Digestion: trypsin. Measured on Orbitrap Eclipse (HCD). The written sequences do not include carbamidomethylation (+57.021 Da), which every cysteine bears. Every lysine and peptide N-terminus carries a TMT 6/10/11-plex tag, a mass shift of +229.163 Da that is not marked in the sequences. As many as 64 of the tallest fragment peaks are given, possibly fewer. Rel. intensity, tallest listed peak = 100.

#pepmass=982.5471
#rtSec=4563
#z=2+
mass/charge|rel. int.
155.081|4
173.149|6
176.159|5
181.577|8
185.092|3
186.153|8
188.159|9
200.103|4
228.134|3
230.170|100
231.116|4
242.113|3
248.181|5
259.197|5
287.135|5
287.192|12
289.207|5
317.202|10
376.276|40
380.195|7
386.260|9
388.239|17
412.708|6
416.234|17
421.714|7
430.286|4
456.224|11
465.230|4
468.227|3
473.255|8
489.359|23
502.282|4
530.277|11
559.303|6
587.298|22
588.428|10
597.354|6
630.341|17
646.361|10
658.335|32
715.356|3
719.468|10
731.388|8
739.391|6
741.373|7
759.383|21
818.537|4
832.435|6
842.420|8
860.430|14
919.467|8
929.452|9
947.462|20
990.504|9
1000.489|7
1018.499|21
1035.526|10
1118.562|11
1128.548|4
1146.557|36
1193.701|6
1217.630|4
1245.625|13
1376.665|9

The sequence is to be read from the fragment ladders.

Charge 2+ and m/z 982.5471 put the neutral mass of the precursor at 1963.080 Da.

Take water plus a proton (19.018) as the start and read the y series from the C-terminus:
y1 376.276: +357.258 = K(+229.16)
y2 489.359: +113.083 = L/I
y3 588.428: +99.069 = V
y4 719.468: +131.040 = M
y5 818.537: +99.069 = V
Gap between the last y ion and the whole peptide (MH+): 1145.55 = a gap, left open

b-ion ladder, read starting at the N-terminus, from a single proton (1.007):
b1 287.192: +286.185 = G with the terminal +229.16
b2 416.234: +129.042 = E
b3 473.255: +57.021 = G
b4 530.277: +57.022 = G
b5 587.298: +57.021 = G
b6 658.335: +71.037 = A
b7 759.383: +101.048 = T
b8 860.430: +101.047 = T
b9 947.462: +87.032 = S
b10 1018.499: +71.037 = A
b11 1146.557: +128.058 = Q
b12 1245.625: +99.068 = V
b13 1376.665: +131.040 = M
Remaining mass between the last b ion and MH+ - H2O: 569.41 = a gap, left open

The peptide in the match is GEGGGATTSAQVMVIK, at 1963.081 Da by calculation. The masses do not tell L from I, so that choice is not read from the ladders.

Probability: 0.99
Assigned peaks:
376.276,y1
489.359,y2
588.428,y3
719.468,y4
818.537,y5
287.192,b1
416.234,b2
473.255,b3
530.277,b4
587.298,b5
658.335,b6
759.383,b7
860.430,b8
947.462,b9
1018.499,b10
1146.557,b11
1245.625,b12
1376.665,b13
741.373,b7-H2O
842.420,b8-H2O
929.452,b9-H2O
1000.489,b10-H2O
1128.548,b11-H2O
259.197,a1
388.239,a2
502.282,a4
559.303,a5
630.341,a6
731.388,a7
832.435,a8
919.467,a9
990.504,a10
1118.562,a11
1217.630,a12
200.103,int(AQ)
228.134,int(QV)
231.116,int(VM)
287.135,int(SAQ)
230.170,intact tag